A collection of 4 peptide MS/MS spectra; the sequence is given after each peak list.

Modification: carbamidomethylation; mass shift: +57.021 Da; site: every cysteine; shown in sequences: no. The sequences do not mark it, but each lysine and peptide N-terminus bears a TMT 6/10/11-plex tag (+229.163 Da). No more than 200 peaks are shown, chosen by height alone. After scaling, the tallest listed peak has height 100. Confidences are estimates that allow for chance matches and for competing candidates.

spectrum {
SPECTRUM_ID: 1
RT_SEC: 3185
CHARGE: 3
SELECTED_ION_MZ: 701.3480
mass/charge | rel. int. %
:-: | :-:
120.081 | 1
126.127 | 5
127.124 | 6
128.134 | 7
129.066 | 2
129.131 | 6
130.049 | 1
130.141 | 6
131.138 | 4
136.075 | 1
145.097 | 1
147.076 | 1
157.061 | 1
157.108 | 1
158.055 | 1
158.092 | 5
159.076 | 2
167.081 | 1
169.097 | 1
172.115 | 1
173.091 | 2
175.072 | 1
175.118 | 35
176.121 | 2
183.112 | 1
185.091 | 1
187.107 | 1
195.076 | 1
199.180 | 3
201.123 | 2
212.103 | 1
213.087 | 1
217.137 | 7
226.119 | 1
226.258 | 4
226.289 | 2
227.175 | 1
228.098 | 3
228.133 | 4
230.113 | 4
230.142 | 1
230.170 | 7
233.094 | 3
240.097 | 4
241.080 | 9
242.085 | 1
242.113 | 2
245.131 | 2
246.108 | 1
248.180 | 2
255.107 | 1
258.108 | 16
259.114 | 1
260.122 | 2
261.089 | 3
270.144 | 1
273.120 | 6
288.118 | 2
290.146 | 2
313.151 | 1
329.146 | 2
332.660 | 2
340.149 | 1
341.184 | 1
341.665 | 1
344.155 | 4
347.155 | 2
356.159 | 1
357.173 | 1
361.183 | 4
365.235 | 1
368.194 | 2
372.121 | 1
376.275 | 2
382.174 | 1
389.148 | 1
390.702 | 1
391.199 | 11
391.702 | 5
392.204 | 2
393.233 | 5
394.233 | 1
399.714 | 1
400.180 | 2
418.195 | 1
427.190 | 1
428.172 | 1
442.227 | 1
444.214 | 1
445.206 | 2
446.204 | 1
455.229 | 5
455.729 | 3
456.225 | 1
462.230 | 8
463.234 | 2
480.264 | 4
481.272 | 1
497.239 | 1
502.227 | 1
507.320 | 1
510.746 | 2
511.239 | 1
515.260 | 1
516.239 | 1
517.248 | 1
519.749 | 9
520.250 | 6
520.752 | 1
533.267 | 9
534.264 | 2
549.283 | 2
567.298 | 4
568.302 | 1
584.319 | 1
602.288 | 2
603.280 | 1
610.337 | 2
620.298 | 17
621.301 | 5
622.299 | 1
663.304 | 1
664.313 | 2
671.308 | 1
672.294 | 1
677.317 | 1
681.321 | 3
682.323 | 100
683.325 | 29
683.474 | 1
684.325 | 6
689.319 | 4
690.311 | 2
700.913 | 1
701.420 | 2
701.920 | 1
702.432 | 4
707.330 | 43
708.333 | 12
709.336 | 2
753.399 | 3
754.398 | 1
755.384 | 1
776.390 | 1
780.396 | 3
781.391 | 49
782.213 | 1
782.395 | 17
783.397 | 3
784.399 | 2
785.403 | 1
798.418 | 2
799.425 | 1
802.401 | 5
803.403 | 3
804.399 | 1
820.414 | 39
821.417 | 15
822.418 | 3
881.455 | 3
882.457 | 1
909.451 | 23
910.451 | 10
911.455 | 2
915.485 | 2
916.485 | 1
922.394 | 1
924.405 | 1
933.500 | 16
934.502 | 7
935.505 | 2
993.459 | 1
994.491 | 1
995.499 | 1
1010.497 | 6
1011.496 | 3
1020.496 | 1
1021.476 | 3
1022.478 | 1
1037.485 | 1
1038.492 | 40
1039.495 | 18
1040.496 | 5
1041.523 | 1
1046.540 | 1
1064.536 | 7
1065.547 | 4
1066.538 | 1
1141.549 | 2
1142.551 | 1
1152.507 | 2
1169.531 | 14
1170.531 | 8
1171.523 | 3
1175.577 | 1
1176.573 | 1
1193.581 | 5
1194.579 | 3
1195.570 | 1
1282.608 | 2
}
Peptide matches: {"YSSDVQEMILSSATADR": "99%"}
Calculated mass: 2101.0200 Da | Precursor neutral mass: 2101.022 Da
Assigned peaks: 126.127 reporter, 127.124 reporter, 128.134 reporter, 129.131 reporter, 130.141 reporter, 131.138 reporter, 136.075 imm Y, 145.097 int(AT-CO), 147.076 int(SS-CO), 157.061 int(SS-H2O), 157.108 y1-H2O, 158.092 y1-NH3, 159.076 int(SA), 173.091 int(AT), 175.072 int(SS), 175.118 y1, 176.121 y1 isotope, 183.112 int(LS-H2O), 199.180 int(IL-CO), 201.123 int(LS), 217.137 int(MI-CO), 227.175 int(IL), 228.098 int(SSA-H2O), 228.133 int(VQ), 230.113 int(QE-CO), 230.170 tag ion, 233.094 int(EM-CO), 240.097 int(QE-H2O), 242.113 int(SAT-H2O), 245.131 int(MI), 246.108 int(SSA), 258.108 int(QE), 259.114 int(QE) isotope, 260.122 int(SAT), 261.089 int(EM), 273.120 y2-NH3, 288.118 int(TAD), 290.146 y2, 344.155 y3-NH3, 347.155 int(SSAT), 357.173 int(VQE), 361.183 y3, 365.235 a1, 389.148 int(QEM), 393.233 b1, 394.233 b1 isotope, 445.206 y4-NH3, 462.230 y4, 463.234 y4 isotope, 480.264 b2, 481.272 b2 isotope, 515.260 y5-H2O, 516.239 y5-NH3, 533.267 y5, 549.283 b3-H2O, 567.298 b3, 568.302 b3 isotope, 602.288 y6-H2O, 620.298 y6, 621.301 y6 isotope, 664.313 b4-H2O, 682.323 b4, 683.325 b4 isotope, 684.325 b4 2nd isotope, 689.319 y7-H2O, 707.330 y7, 708.333 y7 isotope, 709.336 y7 2nd isotope, 753.399 a5, 754.398 a5 isotope, 781.391 b5, 782.395 b5 isotope, 783.397 b5 2nd isotope, 784.399 b5 3rd isotope, 802.401 y8-H2O, 803.403 y8-H2O isotope, 820.414 y8, 821.417 y8 isotope, 822.418 y8 2nd isotope, 881.455 a6, 882.457 a6 isotope, 909.451 b6, 910.451 b6 isotope, 911.455 b6 2nd isotope, 915.485 y9-H2O, 916.485 y9-H2O isotope, 933.500 y9, 934.502 y9 isotope, 935.505 y9 2nd isotope, 1010.497 a7, 1011.496 a7 isotope, 1038.492 b7, 1039.495 b7 isotope, 1040.496 b7 2nd isotope, 1064.536 y10, 1065.547 y10 isotope, 1152.507 b8-NH3, 1169.531 b8, 1170.531 b8 isotope, 1175.577 y11-H2O, 1176.573 y11-H2O isotope, 1193.581 y11, 1194.579 y11 isotope, 1282.608 b9

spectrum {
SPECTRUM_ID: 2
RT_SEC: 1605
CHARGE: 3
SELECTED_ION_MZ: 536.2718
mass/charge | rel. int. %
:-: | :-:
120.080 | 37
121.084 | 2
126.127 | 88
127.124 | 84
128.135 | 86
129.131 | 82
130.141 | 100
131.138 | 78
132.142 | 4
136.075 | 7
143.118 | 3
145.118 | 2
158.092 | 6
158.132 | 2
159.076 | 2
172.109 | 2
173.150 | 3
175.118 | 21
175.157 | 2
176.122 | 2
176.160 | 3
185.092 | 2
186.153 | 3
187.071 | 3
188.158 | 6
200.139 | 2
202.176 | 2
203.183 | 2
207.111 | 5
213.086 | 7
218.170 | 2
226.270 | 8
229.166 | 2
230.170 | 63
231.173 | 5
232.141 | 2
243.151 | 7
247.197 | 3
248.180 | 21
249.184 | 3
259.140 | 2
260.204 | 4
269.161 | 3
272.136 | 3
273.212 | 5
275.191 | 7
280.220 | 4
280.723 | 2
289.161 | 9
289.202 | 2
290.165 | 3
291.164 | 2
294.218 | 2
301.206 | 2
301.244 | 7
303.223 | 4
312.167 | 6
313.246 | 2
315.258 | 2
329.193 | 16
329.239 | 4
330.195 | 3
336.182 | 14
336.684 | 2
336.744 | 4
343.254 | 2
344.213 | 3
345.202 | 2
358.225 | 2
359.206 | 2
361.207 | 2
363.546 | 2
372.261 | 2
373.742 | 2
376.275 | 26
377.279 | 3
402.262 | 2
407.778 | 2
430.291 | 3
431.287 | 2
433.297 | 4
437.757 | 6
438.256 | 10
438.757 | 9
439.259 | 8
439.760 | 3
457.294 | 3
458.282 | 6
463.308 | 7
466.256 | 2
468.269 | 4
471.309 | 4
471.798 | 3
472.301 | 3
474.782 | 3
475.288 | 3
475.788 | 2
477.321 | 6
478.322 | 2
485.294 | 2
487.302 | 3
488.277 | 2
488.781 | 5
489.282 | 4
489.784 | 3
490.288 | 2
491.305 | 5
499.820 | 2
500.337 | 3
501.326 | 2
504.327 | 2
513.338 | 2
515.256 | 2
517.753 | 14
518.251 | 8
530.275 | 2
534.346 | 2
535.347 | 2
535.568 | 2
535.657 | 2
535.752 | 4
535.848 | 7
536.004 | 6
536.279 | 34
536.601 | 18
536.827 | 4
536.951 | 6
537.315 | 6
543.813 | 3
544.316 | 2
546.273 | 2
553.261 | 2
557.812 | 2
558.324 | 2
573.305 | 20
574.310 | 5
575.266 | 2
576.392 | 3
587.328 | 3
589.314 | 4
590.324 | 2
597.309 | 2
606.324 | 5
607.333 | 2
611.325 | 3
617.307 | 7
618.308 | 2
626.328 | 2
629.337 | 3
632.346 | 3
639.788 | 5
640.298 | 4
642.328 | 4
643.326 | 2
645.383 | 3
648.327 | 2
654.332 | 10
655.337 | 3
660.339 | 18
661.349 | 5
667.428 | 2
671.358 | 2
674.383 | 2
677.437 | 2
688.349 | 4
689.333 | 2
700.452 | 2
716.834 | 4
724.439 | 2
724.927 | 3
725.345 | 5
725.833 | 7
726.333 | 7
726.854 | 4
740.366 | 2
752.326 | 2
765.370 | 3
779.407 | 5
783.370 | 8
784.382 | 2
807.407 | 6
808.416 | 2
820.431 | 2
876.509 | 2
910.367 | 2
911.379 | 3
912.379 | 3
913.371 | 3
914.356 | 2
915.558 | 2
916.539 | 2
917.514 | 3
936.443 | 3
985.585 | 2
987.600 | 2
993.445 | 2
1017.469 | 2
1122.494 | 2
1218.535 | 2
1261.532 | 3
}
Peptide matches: {"VEDSFEGERPGR": "99%"}
Calculated mass: 1605.7950 Da | Precursor neutral mass: 1605.794 Da
Assigned peaks: 120.080 imm F, 121.084 imm F isotope, 126.127 reporter, 127.124 reporter, 128.135 reporter, 129.131 reporter, 130.141 reporter, 131.138 reporter, 132.142 reporter isotope, 158.092 y1-NH3, 175.118 y1, 176.122 y1 isotope, 230.170 tag ion, 231.173 tag ion isotope, 232.141 y2, 243.151 y4 2+, 301.244 a1, 312.167 y3-NH3, 329.193 y3, 329.239 b1, 330.195 y3 isotope, 336.182 y6 2+, 336.684 y6 2+ isotope, 458.282 b2, 468.269 y4-NH3, 485.294 y4, 517.753 y9 2+, 518.251 y9 2+ isotope, 573.305 b3, 574.310 b3 isotope, 575.266 y10 2+, 597.309 y5-NH3, 632.346 a4, 639.788 y11 2+, 642.328 b4-H2O, 643.326 b4-H2O isotope, 654.332 y6-NH3, 655.337 y6-NH3 isotope, 660.339 b4, 671.358 y6, 783.370 y7-NH3, 807.407 b5, 808.416 b5 isotope, 936.443 b6, 1017.469 y9-NH3, 1261.532 y11-NH3

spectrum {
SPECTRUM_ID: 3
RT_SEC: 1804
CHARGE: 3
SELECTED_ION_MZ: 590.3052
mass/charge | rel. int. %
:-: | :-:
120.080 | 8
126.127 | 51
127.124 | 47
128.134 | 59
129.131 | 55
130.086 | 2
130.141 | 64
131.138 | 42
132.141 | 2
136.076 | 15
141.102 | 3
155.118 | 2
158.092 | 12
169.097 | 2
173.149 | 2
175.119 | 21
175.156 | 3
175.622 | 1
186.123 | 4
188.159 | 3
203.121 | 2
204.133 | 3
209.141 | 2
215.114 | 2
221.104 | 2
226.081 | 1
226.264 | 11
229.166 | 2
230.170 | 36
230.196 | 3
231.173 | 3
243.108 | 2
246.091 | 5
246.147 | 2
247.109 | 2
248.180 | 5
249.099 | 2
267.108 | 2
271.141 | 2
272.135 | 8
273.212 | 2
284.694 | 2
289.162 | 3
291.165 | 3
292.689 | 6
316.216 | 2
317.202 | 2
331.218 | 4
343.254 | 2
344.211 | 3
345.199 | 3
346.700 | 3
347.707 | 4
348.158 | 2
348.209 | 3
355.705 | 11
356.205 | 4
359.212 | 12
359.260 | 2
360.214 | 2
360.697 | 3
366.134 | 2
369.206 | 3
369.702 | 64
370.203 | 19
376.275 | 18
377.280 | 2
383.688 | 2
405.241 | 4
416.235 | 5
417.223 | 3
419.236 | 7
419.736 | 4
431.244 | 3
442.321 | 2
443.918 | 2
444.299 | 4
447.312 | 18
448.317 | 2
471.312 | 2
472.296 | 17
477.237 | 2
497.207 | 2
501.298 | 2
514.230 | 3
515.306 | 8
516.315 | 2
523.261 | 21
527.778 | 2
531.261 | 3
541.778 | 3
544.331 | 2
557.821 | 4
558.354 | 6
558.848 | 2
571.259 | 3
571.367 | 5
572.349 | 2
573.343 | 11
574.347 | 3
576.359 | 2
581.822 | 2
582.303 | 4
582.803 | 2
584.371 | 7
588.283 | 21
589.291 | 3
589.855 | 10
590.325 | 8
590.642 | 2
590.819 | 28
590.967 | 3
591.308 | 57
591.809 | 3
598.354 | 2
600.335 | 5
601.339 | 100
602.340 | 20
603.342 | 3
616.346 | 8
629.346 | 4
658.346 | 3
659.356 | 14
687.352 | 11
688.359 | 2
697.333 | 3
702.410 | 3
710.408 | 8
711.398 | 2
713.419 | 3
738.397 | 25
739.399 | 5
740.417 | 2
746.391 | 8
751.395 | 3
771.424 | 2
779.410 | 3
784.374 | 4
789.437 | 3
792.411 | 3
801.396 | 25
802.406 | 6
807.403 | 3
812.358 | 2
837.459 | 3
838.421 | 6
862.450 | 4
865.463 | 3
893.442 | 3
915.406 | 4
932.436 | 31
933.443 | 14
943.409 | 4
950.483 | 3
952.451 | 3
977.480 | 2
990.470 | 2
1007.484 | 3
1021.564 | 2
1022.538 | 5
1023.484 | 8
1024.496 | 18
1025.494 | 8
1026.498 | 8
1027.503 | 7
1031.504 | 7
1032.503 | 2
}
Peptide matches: {"EIEHVMNVGNQNR": "99%"}
Calculated mass: 1767.8889 Da | Precursor neutral mass: 1767.894 Da
Assigned peaks: 126.127 reporter, 127.124 reporter, 128.134 reporter, 129.131 reporter, 130.141 reporter, 131.138 reporter, 132.141 reporter isotope, 158.092 y1-NH3, 175.119 y1, 215.114 int(NQ-CO), 230.170 tag ion, 231.173 tag ion isotope, 243.108 int(NQ), 246.091 int(MN), 249.099 int(EH-H2O), 267.108 int(EH), 271.141 int(NVG), 272.135 y2-NH3, 289.162 y2, 331.218 a1, 359.212 b1, 360.214 b1 isotope, 360.697 b4-H2O 2+, 369.702 b4 2+, 370.203 b4 2+ isotope, 417.223 y3, 419.236 b5 2+, 419.736 b5 2+ isotope, 444.299 a2, 472.296 b2, 531.261 y4, 541.778 b7 2+, 571.259 y5-NH3, 573.343 a3, 574.347 a3 isotope, 582.303 b8-H2O 2+, 582.803 b8-H2O 2+ isotope, 588.283 y5, 589.291 y5 isotope, 601.339 b3, 602.340 b3 isotope, 603.342 b3 2nd isotope, 687.352 y6, 688.359 y6 isotope, 697.333 y12-NH3 2+, 738.397 b4, 739.399 b4 isotope, 784.374 y7-NH3, 801.396 y7, 802.406 y7 isotope, 837.459 b5, 915.406 y8-NH3, 932.436 y8, 933.443 y8 isotope, 1031.504 y9, 1032.503 y9 isotope

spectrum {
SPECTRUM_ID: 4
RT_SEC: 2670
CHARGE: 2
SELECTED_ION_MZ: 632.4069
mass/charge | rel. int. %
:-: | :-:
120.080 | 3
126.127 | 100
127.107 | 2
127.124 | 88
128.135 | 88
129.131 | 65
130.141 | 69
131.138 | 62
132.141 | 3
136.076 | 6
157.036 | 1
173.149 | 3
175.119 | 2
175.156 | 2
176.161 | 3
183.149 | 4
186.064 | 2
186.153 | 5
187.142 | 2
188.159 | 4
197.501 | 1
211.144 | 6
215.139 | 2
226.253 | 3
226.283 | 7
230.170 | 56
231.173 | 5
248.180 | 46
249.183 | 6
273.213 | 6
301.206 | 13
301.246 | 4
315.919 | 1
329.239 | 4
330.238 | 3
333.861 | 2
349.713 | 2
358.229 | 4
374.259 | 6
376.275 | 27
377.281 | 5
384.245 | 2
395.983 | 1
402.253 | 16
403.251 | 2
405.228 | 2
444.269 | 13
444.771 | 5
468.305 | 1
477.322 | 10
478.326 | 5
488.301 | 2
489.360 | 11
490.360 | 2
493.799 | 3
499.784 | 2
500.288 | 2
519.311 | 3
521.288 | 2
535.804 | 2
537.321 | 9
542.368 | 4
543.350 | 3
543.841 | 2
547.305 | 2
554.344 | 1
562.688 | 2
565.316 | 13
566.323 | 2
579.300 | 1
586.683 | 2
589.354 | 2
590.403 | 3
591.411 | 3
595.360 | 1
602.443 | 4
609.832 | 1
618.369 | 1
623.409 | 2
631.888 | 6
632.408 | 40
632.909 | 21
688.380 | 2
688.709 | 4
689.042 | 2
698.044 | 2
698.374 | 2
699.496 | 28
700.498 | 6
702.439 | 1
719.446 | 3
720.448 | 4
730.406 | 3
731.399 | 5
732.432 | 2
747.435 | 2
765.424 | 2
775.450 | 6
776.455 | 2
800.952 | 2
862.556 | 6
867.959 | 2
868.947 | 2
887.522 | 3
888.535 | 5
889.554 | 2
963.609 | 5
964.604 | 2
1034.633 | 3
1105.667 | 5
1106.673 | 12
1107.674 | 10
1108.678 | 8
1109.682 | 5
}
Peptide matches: {"ATYPLLK": "99%"}
Calculated mass: 1262.8004 Da | Precursor neutral mass: 1262.799 Da
Assigned peaks: 126.127 reporter, 127.124 reporter, 128.135 reporter, 129.131 reporter, 130.141 reporter, 131.138 reporter, 132.141 reporter isotope, 136.076 imm Y, 230.170 tag ion, 231.173 tag ion isotope, 273.213 a1, 301.206 b1, 374.259 a2, 376.275 y1, 377.281 y1 isotope, 384.245 b2-H2O, 402.253 b2, 489.360 y2, 490.360 y2 isotope, 537.321 a3, 547.305 b3-H2O, 565.316 b3, 566.323 b3 isotope, 602.443 y3, 632.408 p 2+, 632.909 p 2+ isotope, 699.496 y4, 700.498 y4 isotope, 775.450 b5, 776.455 b5 isotope, 862.556 y5, 888.535 b6, 963.609 y6, 964.604 y6 isotope

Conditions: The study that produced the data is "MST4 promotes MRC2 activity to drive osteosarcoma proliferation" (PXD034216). Sample source (organism): Homo sapiens. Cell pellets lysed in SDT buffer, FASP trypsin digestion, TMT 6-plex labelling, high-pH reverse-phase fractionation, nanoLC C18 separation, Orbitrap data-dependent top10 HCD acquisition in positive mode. Sample conditions: strain: SaOS-2; material: osteosarcoma cells; tmt mix: MST4 overexpression and empty vector control, three replicates each. Protein digestion was performed with trypsin. Precursors were fragmented using HCD; instrument: Orbitrap Fusion.